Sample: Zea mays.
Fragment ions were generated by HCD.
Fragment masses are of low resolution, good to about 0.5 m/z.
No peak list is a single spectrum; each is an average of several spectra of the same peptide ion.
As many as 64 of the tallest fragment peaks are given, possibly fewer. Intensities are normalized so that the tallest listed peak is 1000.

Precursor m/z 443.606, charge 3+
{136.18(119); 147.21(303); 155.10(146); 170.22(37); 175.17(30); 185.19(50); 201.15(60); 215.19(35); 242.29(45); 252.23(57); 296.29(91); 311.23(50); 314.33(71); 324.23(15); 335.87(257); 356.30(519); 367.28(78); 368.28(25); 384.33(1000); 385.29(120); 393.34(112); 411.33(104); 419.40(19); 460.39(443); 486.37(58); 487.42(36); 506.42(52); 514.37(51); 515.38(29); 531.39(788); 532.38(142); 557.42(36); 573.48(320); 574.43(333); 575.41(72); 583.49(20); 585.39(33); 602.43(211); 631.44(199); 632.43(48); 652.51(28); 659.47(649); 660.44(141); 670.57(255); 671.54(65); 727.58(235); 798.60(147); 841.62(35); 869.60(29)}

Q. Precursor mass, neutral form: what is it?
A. Using (m/z − 1.00728) × 3, the mass is 1327.796 Da.

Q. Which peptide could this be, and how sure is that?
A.
#1 RQVFAGPIVTLK (confidence 99%)

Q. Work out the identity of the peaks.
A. 147.21: y1; 460.39: y4; 573.48: y5; 670.57: y6; 335.87: y6(2+); 727.58: y7; 798.60: y8; 384.33: b3; 531.39: b4; 602.43: b5; 659.47: b6; 869.60: b8; 242.29: y2-18; 652.51: y6-18; 367.28: b3-17; 585.39: b5-17; 356.30: a3; 574.43: a5; 631.44: a6; 368.28: b3-17 iso1; 385.29: b3 iso1; 532.38: b4 iso1; 660.44: b6 iso1; 671.54: y6 iso1

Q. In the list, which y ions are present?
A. y1, y4, y5, y6, y7 and y8.

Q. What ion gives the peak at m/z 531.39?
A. m/z 531.39 is assigned as b4, that is, the first 4 residues (RQVF), charge 1+.

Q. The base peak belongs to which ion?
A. It is b3 at m/z 384.33: the first 3 residues (RQV), charge 1+.

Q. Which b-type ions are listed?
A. b3, b4, b5, b6 and b8.